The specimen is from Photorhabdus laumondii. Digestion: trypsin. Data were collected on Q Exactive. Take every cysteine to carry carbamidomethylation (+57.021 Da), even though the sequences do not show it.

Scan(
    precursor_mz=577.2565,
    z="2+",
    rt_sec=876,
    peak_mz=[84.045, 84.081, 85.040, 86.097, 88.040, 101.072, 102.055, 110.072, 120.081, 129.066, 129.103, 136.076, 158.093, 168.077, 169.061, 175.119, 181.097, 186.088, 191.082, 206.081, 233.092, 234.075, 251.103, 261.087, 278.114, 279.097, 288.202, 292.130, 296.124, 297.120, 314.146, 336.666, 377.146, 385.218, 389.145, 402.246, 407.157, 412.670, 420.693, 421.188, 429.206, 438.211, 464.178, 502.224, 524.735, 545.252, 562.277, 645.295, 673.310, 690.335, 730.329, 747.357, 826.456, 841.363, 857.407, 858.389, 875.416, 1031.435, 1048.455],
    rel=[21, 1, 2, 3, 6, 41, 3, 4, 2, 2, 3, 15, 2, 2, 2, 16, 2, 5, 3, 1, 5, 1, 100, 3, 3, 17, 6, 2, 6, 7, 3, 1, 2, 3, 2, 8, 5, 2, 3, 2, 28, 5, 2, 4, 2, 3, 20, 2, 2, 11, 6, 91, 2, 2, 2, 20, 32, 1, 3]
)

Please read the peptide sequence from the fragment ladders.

A neutral mass of 1152.498 Da follows from the precursor at m/z 577.2565 with charge 2+.

y series from the C-terminal end, starting value H2O + H+ (19.018):
y1 175.119: +156.101 = R
y2 288.202: +113.083 = L/I
y3 402.246: +114.044 = N
y4 562.277: +160.031 = C(+57.02)
y5 690.335: +128.058 = Q
y6 747.357: +57.022 = G
y7 875.416: +128.059 = Q
Spacing between the final y ion and MH+: 278.09 = a mass that would fit D + Y, or F + M, or M + M(+15.99)

b ions, from the N-terminus, starting at a proton (1.007):
b2 279.097: +278.090 = a mass that would fit D + Y, or F + M, or M + M(+15.99)
b3 407.157: +128.060 = Q
b4 464.178: +57.021 = G

These singly charged ions give only part of the sequence: [278.090]QGQCNLR. L is written for L/I.

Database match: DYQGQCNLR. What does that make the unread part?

278.090 = DY (calculated 278.090)
Its calculated mass is 1152.498 Da, and the precursor gives 1152.498.

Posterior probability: 99%
Peak identities: a2 = 251.103, y6 = 747.357, imm. Q = 101.072, y7 = 875.416, imm. Q-NH3 = 84.045, y7-NH3 = 858.389, y4 = 562.277, b2 = 279.097, y1 = 175.119, imm. Y = 136.076, y5 = 690.335, y3 = 402.246, y2 = 288.202, a1 = 88.040, y6-NH3 = 730.329, internal QG = 186.088, y7 2+ = 438.211, b3 = 407.157, internal QGQ = 314.146, y4-NH3 = 545.252, imm. L/I = 86.097, b2-H2O = 261.087, y3-NH3 = 385.218, b4 = 464.178, y5-NH3 = 673.310, y1-NH3 = 158.093, internal YQ = 292.130, b3-H2O = 389.145